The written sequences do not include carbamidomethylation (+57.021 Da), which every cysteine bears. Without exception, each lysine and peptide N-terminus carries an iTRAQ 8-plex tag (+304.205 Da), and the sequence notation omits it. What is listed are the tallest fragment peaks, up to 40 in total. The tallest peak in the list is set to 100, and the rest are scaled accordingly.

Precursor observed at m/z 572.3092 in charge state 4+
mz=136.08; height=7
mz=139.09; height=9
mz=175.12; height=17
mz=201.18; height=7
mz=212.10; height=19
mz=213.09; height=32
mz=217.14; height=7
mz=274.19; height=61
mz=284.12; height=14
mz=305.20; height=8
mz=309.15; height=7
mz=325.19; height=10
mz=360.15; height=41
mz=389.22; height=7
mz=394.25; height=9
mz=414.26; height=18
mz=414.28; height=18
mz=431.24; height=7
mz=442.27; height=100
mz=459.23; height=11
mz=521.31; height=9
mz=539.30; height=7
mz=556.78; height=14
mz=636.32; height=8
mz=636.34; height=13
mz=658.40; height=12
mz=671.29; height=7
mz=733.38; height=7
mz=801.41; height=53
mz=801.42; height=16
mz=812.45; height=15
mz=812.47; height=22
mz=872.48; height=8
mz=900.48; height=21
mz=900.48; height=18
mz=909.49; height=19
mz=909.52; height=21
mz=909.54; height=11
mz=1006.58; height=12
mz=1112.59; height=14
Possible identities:
* HPFDVPDAPPPPNIVDVR [confident, 99%]
PTMs: only the fixed ones | Calculated mass: 2285.2111 Da | Error: -1.5 ppm | Share of listed intensity explained: 64% | Bonds covered: 10 of 17 | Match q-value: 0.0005 | Measured neutral mass: 2285.208 Da
Labelled peaks: 175.12 [y1], 274.19 [y2], 389.22 [y3], 812.47 [y7], 909.52 [y8], 1006.58 [y9], 442.27 [b1], 801.42 [b4], 900.48 [b5], 1112.59 [b7], 556.78 [b7^2], 636.34 [y12-18^2], 521.31 [b2-18], 414.28 [a1], 658.40 [a3], 212.10 [int(PN)], 213.09 [int(PD)], 325.19 [int(PNI)], 360.15 [int(PFD)]

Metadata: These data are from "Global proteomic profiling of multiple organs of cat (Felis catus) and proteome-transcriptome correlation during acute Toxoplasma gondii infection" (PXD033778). Derived from Felis catus. Conditions of this sample: time: 7 days post-infection. Cleavage enzyme: trypsin. Spectra from TripleTOF 5600.